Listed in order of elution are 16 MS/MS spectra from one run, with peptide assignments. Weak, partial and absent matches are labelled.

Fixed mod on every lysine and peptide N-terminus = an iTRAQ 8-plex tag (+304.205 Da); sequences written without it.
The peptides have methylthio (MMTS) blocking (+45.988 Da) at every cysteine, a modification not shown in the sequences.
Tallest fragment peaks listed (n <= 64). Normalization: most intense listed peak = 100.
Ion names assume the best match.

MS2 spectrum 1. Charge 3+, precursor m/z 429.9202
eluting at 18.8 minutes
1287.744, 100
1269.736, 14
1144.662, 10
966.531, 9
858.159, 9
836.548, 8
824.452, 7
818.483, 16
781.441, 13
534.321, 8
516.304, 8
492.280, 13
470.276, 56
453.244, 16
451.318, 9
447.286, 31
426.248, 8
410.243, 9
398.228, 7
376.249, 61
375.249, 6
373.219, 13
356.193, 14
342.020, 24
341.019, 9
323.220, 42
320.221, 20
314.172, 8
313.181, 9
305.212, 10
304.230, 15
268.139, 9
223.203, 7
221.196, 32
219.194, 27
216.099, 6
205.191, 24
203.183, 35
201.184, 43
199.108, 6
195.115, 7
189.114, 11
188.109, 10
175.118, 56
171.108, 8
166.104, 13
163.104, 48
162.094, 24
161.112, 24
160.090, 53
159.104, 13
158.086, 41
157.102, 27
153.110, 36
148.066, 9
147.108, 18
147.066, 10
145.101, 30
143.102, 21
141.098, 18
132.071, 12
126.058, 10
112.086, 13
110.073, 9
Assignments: 175.118 [y1 +R]; 373.219 [y3 +PT]; 470.276 [y4 +P]; 376.249 [b1 +A]; 447.286 [b2 +A]; 534.321 [b3 +S]; 818.483 [b5 +QR]; 356.193 [y3-NH3]; 453.244 [y4-NH3]; 516.304 [b3-H2O]; 1287.744 [parent]; 112.086 [R-NH3 immonium]; 305.212 [tag ion]
Possible identities: {"AASQRPPTR": "90%"}
Modifications: only the fixed ones | Molecular formula: C47[13C]7H94N19[15N]O16

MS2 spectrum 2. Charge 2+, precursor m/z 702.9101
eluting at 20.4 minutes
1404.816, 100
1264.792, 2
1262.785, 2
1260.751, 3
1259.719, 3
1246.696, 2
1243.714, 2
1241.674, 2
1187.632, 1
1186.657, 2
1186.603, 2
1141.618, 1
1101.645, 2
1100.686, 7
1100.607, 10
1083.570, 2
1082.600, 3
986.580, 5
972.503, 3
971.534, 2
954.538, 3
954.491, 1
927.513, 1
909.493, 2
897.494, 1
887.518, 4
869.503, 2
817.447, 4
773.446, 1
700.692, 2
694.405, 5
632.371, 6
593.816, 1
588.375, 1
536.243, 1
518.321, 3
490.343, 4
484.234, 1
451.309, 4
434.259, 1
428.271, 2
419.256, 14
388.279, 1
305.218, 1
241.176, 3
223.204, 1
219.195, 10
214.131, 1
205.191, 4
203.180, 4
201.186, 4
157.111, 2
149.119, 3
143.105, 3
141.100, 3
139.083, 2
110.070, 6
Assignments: 451.309 [y1 +K]; 588.375 [y2 +H]; 773.446 [y5 +AGG]; 986.580 [y7 +VN]; 419.256 [b1 +N]; 518.321 [b2 +V]; 632.371 [b3 +N]; 817.447 [b6 +AGG]; 954.491 [b7 +H]; 694.405 [parent-NH3 2+]; 1404.816 [parent]; 110.070 [H immonium]
Possible identities: {"NVNAGGHK": "95%"}
Modifications: only the fixed ones | Molecular formula: C46[13C]14H101N19[15N]2O17

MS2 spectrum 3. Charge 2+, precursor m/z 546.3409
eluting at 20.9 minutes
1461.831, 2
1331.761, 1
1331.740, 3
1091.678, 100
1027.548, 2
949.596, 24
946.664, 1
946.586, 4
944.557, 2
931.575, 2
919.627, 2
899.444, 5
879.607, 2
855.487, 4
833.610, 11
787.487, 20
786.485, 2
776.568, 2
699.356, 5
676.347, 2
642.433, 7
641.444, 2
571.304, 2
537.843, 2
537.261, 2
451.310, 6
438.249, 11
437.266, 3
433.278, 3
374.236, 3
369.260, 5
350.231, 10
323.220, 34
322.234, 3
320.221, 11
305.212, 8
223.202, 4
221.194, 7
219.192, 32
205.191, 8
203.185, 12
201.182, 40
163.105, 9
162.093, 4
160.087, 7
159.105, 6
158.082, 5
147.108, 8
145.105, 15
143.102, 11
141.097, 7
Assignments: no assignments
Possible identities: no confident match

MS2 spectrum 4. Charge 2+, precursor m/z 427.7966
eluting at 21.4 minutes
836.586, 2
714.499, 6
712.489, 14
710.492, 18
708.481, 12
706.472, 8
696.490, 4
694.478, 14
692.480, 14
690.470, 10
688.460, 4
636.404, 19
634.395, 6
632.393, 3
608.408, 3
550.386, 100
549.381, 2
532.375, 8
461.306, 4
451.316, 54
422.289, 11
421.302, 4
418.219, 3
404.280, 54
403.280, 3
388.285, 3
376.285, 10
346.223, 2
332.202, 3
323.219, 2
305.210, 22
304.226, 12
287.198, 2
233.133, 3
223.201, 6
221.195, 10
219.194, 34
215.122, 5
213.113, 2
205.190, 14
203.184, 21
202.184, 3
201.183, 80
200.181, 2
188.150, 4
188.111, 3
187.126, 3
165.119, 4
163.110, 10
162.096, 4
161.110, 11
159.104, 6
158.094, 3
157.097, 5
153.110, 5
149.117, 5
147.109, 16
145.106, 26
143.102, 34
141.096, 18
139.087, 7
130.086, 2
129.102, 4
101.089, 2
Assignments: no assignments
Possible identities: no peptide assigned

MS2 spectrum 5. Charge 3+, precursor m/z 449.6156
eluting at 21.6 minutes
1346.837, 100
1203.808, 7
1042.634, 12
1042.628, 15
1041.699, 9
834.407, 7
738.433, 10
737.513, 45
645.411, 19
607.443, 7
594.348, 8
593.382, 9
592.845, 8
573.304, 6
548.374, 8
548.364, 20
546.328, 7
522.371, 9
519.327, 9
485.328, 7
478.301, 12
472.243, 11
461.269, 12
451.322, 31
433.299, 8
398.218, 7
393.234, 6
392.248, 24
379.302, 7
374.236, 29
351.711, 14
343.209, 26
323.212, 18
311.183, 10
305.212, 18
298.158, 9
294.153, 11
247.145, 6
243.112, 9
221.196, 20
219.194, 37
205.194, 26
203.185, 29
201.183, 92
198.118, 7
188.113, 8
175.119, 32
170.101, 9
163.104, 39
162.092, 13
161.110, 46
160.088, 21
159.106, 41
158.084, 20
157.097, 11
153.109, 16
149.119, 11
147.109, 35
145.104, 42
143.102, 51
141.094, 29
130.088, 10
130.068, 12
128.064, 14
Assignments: 451.322 [y1 +K]; 548.374 [y2 +P]; 645.411 [y3 +P]; 323.212 [y3 2+]; 478.301 [y6 2+ +PGR]; 392.248 [b1 +S]; 546.328 [b3 +PG]; 351.711 [b4 2+ +R]; 1346.837 [parent]; 305.212 [tag ion]
Possible identities: {"SPGRPPK": "90%"}
Modifications: only the fixed ones | Molecular formula: C46[13C]14H103N17[15N]2O15

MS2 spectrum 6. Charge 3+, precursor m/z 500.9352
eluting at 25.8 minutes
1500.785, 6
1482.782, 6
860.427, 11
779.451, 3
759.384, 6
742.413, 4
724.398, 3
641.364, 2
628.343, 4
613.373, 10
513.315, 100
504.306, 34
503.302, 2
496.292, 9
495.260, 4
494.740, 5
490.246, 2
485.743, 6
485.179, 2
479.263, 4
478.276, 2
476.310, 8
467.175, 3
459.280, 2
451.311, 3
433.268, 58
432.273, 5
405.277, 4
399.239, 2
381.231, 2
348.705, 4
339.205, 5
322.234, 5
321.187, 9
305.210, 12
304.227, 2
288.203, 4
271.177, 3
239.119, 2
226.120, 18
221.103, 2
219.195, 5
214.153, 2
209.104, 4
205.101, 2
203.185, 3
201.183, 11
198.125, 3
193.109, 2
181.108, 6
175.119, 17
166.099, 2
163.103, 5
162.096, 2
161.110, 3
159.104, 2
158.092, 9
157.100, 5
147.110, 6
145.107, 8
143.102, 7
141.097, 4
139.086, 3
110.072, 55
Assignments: 175.119 [y1 +R]; 288.203 [y2 +L]; 513.315 [y4 +PQ]; 628.343 [y5 +D]; 759.384 [y6 +M]; 860.427 [y7 +T]; 433.268 [b1 +Q]; 504.306 [b2 +A]; 641.364 [b3 +H]; 321.187 [b3 2+]; 742.413 [b4 +T]; 494.740 [b6 2+ +MD]; 158.092 [y1-NH3]; 271.177 [y2-NH3]; 399.239 [y3-NH3]; 496.292 [y4-NH3]; 490.246 [y8-H2O 2+]; 724.398 [b4-H2O]; 485.743 [b6-H2O 2+]; 405.277 [a1]; 476.310 [a2]; 613.373 [a3]; 495.260 [parent-NH3 3+]; 1500.785 [parent]; 181.108 [AH-CO internal]; 198.125 [PQ-CO internal]; 209.104 [AH internal]; 226.120 [PQ internal]; 485.179 [HTMD internal]; 110.072 [H immonium]; 305.210 [tag ion]
Possible identities: {"QAHTMDPQLR": "99%"}
Modifications: only the fixed ones | Molecular formula: C56[13C]7H105N20[15N]O19S

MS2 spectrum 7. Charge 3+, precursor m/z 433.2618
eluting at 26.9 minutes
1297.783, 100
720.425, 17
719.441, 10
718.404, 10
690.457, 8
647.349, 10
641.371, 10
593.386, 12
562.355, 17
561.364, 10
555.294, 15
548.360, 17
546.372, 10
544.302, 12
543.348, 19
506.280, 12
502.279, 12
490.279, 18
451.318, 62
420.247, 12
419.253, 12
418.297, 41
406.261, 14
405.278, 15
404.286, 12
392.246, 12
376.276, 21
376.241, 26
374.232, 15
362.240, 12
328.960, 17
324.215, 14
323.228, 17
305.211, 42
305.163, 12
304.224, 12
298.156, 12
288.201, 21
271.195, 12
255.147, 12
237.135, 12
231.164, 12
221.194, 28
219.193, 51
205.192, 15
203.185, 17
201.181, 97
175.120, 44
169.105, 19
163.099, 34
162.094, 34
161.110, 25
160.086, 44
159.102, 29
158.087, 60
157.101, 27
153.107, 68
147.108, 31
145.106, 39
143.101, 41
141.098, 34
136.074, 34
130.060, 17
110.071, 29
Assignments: no assignments
Possible identities: unassigned

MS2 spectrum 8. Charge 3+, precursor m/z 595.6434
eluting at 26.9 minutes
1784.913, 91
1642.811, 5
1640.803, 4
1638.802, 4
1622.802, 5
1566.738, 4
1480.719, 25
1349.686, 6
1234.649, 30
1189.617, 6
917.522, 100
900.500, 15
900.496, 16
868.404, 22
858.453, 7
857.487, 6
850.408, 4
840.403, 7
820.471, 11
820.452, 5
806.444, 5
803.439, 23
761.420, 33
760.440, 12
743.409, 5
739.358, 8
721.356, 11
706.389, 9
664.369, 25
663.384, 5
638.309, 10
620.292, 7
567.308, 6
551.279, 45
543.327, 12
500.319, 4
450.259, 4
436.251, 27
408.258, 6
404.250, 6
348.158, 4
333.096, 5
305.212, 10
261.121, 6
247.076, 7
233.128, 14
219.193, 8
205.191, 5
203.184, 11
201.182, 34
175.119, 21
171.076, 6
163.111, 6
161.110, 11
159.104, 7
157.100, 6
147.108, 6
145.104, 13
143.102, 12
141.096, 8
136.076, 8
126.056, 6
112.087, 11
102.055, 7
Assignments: no assignments
Possible identities: unknown

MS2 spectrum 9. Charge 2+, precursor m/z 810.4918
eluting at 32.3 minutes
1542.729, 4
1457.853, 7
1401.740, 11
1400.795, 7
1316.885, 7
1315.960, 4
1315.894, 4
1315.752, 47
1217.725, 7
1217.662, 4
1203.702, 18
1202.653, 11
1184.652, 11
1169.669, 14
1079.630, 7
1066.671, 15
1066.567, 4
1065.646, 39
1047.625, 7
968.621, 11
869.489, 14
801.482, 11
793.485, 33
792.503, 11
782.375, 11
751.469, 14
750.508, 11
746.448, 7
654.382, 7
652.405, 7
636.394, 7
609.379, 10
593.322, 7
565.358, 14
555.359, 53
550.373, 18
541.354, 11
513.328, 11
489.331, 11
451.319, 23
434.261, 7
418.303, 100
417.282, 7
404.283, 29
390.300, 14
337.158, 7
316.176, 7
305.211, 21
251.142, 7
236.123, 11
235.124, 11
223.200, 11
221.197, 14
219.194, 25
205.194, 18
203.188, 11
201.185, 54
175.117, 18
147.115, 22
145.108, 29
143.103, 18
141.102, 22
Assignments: 451.319 [y1 +K]; 1065.646 [y7]; 418.303 [b1 +I]; 555.359 [b2 +H]; 652.405 [b3 +P]; 751.469 [b4 +V]; 1169.669 [b8]; 1047.625 [y7-H2O]; 593.322 [y8-NH3 2+]; 390.300 [a1]; 801.482 [parent-H2O 2+]; 305.211 [tag ion]
Possible identities: {"IHPVSTMVK": "90%"}
Modifications: only the fixed ones | Molecular formula: C59[13C]14H126N18[15N]2O18S

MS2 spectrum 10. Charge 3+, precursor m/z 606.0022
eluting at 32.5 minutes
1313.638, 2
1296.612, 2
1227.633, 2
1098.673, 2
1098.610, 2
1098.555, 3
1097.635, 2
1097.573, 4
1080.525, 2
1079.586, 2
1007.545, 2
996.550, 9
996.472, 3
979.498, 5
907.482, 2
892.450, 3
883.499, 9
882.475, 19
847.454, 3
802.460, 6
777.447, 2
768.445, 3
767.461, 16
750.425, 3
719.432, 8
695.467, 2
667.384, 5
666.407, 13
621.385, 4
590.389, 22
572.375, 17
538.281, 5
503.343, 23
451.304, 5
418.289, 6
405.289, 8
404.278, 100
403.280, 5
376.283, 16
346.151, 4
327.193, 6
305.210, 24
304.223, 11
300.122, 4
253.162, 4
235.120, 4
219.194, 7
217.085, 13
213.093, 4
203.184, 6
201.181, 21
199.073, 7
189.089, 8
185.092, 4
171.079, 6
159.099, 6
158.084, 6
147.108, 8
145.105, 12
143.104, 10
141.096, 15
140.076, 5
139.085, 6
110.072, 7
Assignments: no assignments
Possible identities: unknown

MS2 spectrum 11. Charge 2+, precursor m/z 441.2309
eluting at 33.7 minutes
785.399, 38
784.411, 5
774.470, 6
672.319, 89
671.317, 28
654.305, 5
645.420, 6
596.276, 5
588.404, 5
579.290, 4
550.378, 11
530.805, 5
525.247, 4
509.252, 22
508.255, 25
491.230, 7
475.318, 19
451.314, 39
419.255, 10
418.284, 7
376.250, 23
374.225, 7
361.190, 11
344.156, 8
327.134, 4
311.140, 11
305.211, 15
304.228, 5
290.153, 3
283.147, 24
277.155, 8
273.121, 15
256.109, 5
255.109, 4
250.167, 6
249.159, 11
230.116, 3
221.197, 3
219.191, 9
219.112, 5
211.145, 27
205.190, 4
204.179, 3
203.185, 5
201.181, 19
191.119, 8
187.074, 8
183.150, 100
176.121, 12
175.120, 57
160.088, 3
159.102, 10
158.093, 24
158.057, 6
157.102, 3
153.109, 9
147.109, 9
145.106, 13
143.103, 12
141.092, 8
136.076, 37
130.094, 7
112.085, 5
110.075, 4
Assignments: no assignments
Possible identities: no peptide assigned

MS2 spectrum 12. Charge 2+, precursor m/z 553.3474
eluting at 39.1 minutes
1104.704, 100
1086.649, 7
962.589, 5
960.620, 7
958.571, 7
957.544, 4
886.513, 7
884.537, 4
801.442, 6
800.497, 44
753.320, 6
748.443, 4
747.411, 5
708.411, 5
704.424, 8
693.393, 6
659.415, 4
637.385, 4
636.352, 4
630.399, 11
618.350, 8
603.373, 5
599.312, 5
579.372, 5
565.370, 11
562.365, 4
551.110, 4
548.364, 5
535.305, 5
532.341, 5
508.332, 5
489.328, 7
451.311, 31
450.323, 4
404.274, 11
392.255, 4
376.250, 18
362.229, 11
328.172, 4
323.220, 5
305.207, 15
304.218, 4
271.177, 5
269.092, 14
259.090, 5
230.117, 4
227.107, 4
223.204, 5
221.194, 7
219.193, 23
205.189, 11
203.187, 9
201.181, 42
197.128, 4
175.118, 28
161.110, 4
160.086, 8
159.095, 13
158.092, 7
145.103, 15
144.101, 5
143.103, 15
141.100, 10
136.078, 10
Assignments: no assignments
Possible identities: not identified

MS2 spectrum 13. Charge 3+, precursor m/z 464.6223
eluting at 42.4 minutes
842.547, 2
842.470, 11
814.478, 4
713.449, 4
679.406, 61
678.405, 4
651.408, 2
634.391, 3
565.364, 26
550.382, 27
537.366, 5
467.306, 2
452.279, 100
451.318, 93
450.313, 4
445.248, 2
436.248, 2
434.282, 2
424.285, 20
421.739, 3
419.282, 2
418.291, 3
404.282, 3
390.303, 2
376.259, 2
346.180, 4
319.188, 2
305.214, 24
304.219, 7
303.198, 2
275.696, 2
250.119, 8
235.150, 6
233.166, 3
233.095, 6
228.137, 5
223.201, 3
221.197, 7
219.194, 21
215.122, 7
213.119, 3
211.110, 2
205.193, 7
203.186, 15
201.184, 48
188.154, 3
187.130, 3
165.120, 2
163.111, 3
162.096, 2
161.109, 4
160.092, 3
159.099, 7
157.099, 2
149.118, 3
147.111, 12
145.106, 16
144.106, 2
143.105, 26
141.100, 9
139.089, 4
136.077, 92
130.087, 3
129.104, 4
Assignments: no assignments
Possible identities: unidentified

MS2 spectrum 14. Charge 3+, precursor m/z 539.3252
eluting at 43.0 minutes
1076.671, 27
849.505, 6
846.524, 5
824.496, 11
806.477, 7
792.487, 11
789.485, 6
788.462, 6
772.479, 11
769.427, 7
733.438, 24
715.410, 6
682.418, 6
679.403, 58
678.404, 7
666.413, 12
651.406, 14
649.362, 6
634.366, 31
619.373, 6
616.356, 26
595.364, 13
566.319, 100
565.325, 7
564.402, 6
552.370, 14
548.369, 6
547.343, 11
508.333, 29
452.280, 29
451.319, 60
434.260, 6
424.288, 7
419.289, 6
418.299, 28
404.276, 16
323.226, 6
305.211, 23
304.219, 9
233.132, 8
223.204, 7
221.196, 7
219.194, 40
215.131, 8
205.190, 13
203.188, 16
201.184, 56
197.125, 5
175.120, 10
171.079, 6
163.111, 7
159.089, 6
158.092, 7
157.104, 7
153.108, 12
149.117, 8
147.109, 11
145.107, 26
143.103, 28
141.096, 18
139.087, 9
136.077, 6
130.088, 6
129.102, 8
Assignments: 451.319 [y1 +K]; 552.370 [y2 +T]; 666.413 [y3 +N]; 452.280 [b1 +F]; 566.319 [b2 +N]; 679.403 [b3 +I]; 792.487 [b4 +L]; 849.505 [b5 +G]; 806.477 [y5-H2O]; 424.288 [a1]; 651.406 [a3]; 305.211 [tag ion]
Possible identities: {"FNILGTNTK": "99%"}
Modifications: only the fixed ones | Molecular formula: C59[13C]14H122N18[15N]2O20

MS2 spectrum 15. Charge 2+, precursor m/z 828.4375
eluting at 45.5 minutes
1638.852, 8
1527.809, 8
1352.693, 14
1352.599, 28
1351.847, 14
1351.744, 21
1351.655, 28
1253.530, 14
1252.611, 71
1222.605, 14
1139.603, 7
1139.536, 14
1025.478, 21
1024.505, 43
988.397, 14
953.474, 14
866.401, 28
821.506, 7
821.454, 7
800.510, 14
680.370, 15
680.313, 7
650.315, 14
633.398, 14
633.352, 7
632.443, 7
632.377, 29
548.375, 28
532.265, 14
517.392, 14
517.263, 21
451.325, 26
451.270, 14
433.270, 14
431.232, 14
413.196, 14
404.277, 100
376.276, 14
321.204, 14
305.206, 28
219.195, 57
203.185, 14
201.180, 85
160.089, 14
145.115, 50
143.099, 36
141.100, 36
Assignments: 517.263 [y5]; 866.401 [y7 +WY]; 1024.505 [y9 +AS]; 1252.611 [y11 +LD]; 404.277 [b1 +V]; 632.377 [b3 +LD]; 1139.603 [b7]
Possible identities: {"VLDASWYSPGTR": "90%"}
Modifications: only the fixed ones | Molecular formula: C68[13C]7H114N19[15N]O22

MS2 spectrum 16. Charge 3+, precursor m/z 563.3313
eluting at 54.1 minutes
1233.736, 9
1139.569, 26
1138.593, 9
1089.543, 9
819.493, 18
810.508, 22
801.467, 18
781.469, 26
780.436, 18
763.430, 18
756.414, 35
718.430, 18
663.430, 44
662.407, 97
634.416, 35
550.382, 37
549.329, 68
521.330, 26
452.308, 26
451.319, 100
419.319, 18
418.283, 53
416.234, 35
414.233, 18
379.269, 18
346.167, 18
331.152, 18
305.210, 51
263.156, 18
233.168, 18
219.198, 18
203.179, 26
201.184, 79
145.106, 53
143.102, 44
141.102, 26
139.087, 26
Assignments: no assignments
Possible identities: no reliable match

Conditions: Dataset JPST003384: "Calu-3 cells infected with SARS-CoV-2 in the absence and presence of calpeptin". Material from Homo sapiens was analysed. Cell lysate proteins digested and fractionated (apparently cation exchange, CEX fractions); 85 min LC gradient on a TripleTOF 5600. Recorded for this sample: strain: Calu-3; material: cells. Protein cleavage by trypsin. The spectra were recorded on TripleTOF 5600.